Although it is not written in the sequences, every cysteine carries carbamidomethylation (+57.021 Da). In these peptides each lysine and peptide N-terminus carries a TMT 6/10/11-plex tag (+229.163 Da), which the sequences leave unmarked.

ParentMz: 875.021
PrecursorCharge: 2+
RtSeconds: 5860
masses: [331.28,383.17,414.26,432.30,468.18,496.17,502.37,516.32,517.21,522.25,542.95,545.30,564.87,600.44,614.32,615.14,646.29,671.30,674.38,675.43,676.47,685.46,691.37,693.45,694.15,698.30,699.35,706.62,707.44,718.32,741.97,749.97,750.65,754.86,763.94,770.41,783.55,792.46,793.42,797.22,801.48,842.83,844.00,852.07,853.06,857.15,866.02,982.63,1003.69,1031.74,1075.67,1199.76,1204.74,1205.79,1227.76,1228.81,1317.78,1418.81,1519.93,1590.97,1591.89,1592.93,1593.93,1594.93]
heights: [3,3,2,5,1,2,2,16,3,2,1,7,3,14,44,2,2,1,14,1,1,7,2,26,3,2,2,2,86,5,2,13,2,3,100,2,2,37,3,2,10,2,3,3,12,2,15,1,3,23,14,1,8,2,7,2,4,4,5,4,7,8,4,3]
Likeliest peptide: TTIEKPVWLGF
ID confidence: 99%
Monoisotopic mass: 1748.0278 Da
Matched intensity: 70%
Backbone bonds with an ion: 10 of 10
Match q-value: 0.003
From protein: Ceruloplasmin (CP, P00450)
Cleavage: one end was not made by the enzyme
Residues whose order the peaks leave open: none
Identified fragments: 522.25: y4 | 718.32: y6 | 1075.67: y7 | 1204.74: y8 | 1317.78: y9 | 1418.81: y10 | 331.28: b1 | 432.30: b2 | 545.30: b3 | 674.38: b4 | 1031.74: b5 | 516.32: b5(2+) | 564.87: b6(2+) | 1227.76: b7 | 614.32: b7(2+) | 707.44: b8(2+) | 763.94: b9(2+) | 792.46: b10(2+) | 414.26: b2-18 | 1003.69: a5 | 866.02: prec-18(2+) | 675.43: b4+i | 1205.79: y8+i | 1228.81: b7+i

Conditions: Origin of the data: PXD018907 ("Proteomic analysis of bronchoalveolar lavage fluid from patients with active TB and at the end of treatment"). The sample originates from Homo sapiens. Sample details: material: bronchoalveolar lavage fluid supernatant; mixed groups: active TB pretreatment and end of treatment in one TMT set; extract: albumin and IgG depleted, C18 StageTip fractionated peptides; fraction: fraction 9. The protease here was trypsin. Which instrument and fragmentation? Orbitrap Fusion Lumos and CID. The fragment scans are low resolution (about ±0.5 m/z).